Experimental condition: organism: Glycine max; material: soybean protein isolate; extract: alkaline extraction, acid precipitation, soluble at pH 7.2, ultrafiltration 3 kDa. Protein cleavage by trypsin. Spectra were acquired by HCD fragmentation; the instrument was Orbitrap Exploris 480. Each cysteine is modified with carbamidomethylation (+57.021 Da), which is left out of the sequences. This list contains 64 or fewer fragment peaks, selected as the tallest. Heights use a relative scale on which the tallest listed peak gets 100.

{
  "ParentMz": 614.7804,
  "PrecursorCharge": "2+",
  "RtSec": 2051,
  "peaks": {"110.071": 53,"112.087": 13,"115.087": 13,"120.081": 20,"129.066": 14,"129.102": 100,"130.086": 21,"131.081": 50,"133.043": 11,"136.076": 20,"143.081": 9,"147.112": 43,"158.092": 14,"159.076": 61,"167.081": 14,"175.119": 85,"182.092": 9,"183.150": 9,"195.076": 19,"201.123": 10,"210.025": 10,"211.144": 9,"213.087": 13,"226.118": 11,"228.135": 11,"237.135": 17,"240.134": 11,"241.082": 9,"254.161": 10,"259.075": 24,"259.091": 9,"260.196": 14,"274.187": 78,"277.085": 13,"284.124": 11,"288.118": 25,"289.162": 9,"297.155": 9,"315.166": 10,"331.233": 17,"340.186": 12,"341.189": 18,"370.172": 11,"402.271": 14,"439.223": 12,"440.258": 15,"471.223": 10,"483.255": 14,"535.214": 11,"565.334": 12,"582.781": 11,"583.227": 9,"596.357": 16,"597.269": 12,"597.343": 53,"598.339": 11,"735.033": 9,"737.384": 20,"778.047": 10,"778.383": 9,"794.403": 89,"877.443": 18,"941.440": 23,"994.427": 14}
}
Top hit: SAEM(+15.99)GGDYAAIK
Est. probability: 99%
Alternative assignments: none close
Explained intensity: 42% | Bond coverage: 9 of 11
Peak labels: 129.102 (y1-H2O), 130.086 (y1-NH3), 131.081 (a2), 136.076 (Imm-Y), 147.112 (y1), 159.076 (b2), 260.196 (y2), 288.118 (b3), 331.233 (y3), 402.271 (y4), 439.223 (y9-CH4SO 2+), 471.223 (y9 2+), 565.334 (y5), 582.781 (parent-CH4SO 2+), 737.384 (y7), 794.403 (y8), 877.443 (y9-CH4SO), 941.440 (y9)